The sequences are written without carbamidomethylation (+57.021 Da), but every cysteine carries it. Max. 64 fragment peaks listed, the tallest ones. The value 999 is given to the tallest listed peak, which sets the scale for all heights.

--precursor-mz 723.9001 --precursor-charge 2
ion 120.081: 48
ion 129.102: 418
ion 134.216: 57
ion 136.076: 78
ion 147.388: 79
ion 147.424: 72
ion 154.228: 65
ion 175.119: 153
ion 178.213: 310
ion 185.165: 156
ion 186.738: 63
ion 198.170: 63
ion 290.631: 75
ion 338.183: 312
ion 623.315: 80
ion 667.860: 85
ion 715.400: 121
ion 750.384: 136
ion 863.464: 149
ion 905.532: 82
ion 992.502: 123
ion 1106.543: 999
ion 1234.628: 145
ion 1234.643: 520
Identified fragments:
* 120.081 = Imm-F
* 175.119 = y1
* 185.165 = a2
* 750.384 = y6
* 863.464 = y7
* 992.502 = y8
* 1106.543 = y9
* 1234.643 = y10
Leading candidate: LVKNEIELEGFR
How sure: very strong, 99%
Modifications: none
Calculated mass: 1445.7878 Da
Bonds covered: 6 of 11
From protein: Xaa-Pro aminopeptidase ApepP isoform X1 (LOC113508972, A0A7E5X445)
Location: 368-379
Organism: Trichoplusia ni
Neutral mass: 1445.786 Da

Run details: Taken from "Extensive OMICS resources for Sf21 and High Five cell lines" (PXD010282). Organisms in this study: Spodoptera frugiperda and Trichoplusia ni. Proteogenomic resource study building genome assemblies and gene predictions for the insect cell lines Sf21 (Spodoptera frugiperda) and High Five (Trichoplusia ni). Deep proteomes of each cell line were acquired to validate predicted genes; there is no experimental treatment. Recorded for this sample: strain: High Five; material: cells; extract: tryptic peptides, high pH reversed-phase prefractionated; method: MaxQuant Andromeda peak list, HCD FTMS. Cleaved with trypsin. Note that fragments of known charge are reported as if singly charged.